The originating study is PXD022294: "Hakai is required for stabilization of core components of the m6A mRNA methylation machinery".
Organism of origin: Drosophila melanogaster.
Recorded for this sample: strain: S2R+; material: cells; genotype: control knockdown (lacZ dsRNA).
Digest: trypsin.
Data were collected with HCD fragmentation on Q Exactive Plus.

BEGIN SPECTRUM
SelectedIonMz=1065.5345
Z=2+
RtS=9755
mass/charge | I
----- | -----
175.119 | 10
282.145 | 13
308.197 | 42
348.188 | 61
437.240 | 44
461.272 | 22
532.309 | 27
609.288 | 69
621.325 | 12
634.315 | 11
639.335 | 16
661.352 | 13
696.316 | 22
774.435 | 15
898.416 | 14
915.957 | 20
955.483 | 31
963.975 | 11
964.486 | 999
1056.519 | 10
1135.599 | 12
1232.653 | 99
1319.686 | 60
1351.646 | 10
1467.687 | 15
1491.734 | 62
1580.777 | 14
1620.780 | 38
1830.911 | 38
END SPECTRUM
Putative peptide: TTPPIEGDSPPTYLEAIGGSK (99%)
Chemical formula: C94H148N22O34; Mass error: +0.8 ppm; Matched intensity: 95%; Protein's organism: Drosophila melanogaster; Measured neutral mass: 2129.054 Da
Interpreted peaks: 282.145 b3-H2O, 308.197 internal PPI, 348.188 y4, 437.240 internal PPIE, 461.272 y5, 532.309 y6, 609.288 internal PPIEGD, 621.325 b6-H2O, 639.335 b6, 661.352 y7, 774.435 y8, 898.416 b9, 915.957 y18^2, 955.483 y19-H2O^2, 964.486 y19^2, 1056.519 precursor-H2O^2, 1135.599 y11, 1232.653 y12, 1319.686 y13, 1491.734 y15, 1620.780 y16, 1830.911 y18